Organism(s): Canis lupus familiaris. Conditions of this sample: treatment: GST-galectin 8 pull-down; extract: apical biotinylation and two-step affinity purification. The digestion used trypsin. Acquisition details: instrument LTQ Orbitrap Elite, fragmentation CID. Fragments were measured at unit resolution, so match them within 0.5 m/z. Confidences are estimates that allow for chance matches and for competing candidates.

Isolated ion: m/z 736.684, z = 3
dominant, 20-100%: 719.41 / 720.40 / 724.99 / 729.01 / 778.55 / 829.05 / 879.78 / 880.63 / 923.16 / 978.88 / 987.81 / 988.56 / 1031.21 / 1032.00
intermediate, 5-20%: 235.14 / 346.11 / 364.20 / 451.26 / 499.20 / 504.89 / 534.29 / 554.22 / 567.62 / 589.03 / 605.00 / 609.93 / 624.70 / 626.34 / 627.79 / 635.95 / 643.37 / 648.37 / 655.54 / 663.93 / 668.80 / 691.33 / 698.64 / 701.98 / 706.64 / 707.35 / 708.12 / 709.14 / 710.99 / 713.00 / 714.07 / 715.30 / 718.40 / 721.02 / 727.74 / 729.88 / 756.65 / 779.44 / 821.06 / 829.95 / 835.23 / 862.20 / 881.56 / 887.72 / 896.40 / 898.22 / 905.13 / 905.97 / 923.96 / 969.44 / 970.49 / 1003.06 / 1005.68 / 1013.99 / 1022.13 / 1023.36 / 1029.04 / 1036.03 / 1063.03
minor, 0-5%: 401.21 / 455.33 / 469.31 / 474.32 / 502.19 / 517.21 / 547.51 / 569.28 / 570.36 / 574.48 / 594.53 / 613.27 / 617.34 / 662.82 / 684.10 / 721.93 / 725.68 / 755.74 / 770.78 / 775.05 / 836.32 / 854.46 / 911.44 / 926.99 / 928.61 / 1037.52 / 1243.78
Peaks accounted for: 235.14 -> b(2)+, 346.11 -> b(3)-H2O+, 364.20 -> b(3)+, 451.26 -> b(4)+, 474.32 -> y(4)+, 605.00 -> y(10)++, 655.54 -> y(11)++, 729.01 -> y(12)++, 778.55 -> y(13)++, 829.05 -> y(14)++, 879.78 -> y(15)++, 923.16 -> y(16)++, 987.81 -> y(17)++, 1023.36 -> y(8)+, 1031.21 -> y(18)++
Putative peptide: FSESTTVFTGQC[+71.0371]FIDRNGK (0.70)
Measured neutral mass: 2207.030 Da